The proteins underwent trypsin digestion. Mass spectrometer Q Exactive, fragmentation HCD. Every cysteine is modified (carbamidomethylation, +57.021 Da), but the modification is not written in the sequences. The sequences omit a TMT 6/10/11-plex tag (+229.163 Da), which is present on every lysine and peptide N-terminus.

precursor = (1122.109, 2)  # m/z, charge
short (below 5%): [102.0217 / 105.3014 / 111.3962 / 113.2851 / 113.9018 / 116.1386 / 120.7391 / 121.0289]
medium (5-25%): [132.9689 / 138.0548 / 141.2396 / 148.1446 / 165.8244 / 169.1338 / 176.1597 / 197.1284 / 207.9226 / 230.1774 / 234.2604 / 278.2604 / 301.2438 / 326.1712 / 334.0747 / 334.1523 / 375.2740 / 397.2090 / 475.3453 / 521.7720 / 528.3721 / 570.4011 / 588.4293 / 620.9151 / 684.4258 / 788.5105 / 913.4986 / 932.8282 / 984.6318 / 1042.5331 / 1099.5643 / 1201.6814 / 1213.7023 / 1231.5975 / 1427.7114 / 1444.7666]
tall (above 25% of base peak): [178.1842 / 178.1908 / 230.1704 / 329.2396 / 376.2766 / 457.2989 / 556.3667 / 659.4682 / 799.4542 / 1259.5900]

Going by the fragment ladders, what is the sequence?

A neutral mass of 2242.203 Da follows from the precursor at m/z 1122.109 with charge 2+.

From the C-terminus, the y series, with water plus one proton (19.018) as its origin:
y1 376.2766: +357.2588 = K(+229.16)
y2 475.3453: +99.0687 = V
y3 588.4293: +113.0840 = L/I
y4 659.4682: +71.0389 = A
y5 788.5105: +129.0423 = E
y7 984.6318: +196.1213 = a gap, perhaps P + V
y9 1201.6814: +217.0496 = a gap, perhaps C(+57.02) + G
y11 1444.7666: +243.0852 = a gap, perhaps D + Q, or E + N, or G + W
From the final y ion to the whole peptide (MH+): 798.44 = residues left unassigned

b fragments, read from the N-terminus, starting with one proton (1.007):
b1 329.2396: +328.2323 = V with the terminal +229.16
b2 457.2989: +128.0593 = Q
b3 556.3667: +99.0678 = V
b4 684.4258: +128.0591 = Q
b5 799.4542: +115.0284 = D
b6 913.4986: +114.0444 = N
b7 1042.5331: +129.0345 = E
b8 1099.5643: +57.0312 = G
b9 1259.5900: +160.0257 = C(+57.02)

Together the steps give VQVQDNEGC[196.1213 Da]EALVK, with each open stretch written as its mass. Each L may be isoleucine.

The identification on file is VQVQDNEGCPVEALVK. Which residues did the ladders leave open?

PV accounts for the 196.1213 gap (calc. 196.121).
Peptide mass: 2242.203 Da (calculated).

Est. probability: 0.99
Annotation:
mz,ion
230.1704,whole tag
457.2989,b2
376.2766,y1
799.4542,b5
659.4682,y4
1259.5900,b9
329.2396,b1
556.3667,b3
301.2438,a1
475.3453,y2
684.4258,b4
588.4293,y3
528.3721,a3
397.2090,int. PVEA
984.6318,y7
1042.5331,b7
913.4986,b6
788.5105,y5
169.1338,int. PV-CO
1231.5975,a9
1444.7666,y11
326.1712,int. PVE
1099.5643,b8
1201.6814,y9
197.1284,int. PV